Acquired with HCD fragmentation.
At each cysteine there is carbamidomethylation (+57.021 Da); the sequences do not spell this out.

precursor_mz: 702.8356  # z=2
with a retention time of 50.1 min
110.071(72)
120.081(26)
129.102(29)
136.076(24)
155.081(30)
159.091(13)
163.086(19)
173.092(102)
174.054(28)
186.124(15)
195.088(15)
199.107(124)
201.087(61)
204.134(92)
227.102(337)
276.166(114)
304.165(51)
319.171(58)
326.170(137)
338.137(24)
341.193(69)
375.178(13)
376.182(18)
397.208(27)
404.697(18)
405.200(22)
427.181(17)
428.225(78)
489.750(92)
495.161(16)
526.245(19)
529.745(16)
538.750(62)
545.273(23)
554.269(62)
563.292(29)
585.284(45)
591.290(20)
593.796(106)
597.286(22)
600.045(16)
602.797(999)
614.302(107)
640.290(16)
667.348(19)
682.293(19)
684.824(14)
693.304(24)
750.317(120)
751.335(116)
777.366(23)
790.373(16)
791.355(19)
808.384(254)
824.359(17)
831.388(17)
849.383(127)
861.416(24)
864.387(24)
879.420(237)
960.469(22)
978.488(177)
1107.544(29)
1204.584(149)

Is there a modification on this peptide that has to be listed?
No modifications to list.

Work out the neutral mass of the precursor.
1403.657 Da, where the mass equals 2 times (m/z − 1.00728).

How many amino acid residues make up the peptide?
Number of residues: 13.

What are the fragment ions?
y2 204.134
y3 341.193
y4 428.225
y5 614.302
y6 2+ 376.182
y7 808.384
y7 2+ 404.697
y8 879.420
y9 978.488
y9 2+ 489.750
y10 1107.544
y10 2+ 554.269
y11 1204.584
y11 2+ 602.797
b2 201.087
b4 427.181
b5 526.245
b6 597.286
y1-H2O 129.102
y2-H2O 186.124
y7-H2O 790.373
y8-H2O 861.416
y9-H2O 960.469
y11-H2O 2+ 593.796
a2 173.092
internal-GH 195.088
internal-EP-CO 199.107
internal-EP 227.102
internal-PEV 326.170
internal-PEVA 397.208
internal-PEVAGH 591.290
H immonium 110.071
W immonium 159.091

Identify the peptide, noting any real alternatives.
AEPEVAGHWSHGK, almost certain

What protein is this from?
Kelch domain-containing protein 9 (KLHDC9, Q8NEP7), residues 215 to 227.